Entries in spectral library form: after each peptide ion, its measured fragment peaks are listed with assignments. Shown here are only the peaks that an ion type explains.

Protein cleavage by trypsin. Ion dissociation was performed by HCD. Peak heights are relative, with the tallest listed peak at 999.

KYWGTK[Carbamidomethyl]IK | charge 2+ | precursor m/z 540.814
84.0821 538 imm(K-NH3)
86.0978 27 imm(L/I)
101.1089 59 a(1)
129.1043 999 y(1)-H2O
136.0779 61 imm(Y)
147.1151 111 y(1)
159.0939 19 imm(W)
260.2014 36 y(2)
264.1759 19 a(2)
287.1766 13 int. TK[Carbamidomethyl]
292.1706 115 b(2)
322.1602 18 int. YW-CO
344.1996 16 int. GTK[Carbamidomethyl]
350.1562 22 int. YW
386.7281 13 y(6)-NH3++
395.2403 13 y(6)++
445.3212 45 y(3)
450.2576 14 a(3)
457.2849 29 int. GTK[Carbamidomethyl]I
467.7705 17 b(7)++
476.7748 37 y(7)++
478.2531 48 b(3)
530.2811 32 int. WGTK[Carbamidomethyl]
531.8185 72 prec-H2O++
532.3133 161 prec-NH3++
546.3710 45 y(4)
603.3936 265 y(5)
636.3243 13 b(5)
789.4764 657 y(6)
821.4485 43 b(6)
952.5410 496 y(7)
Assignment confidence: 90%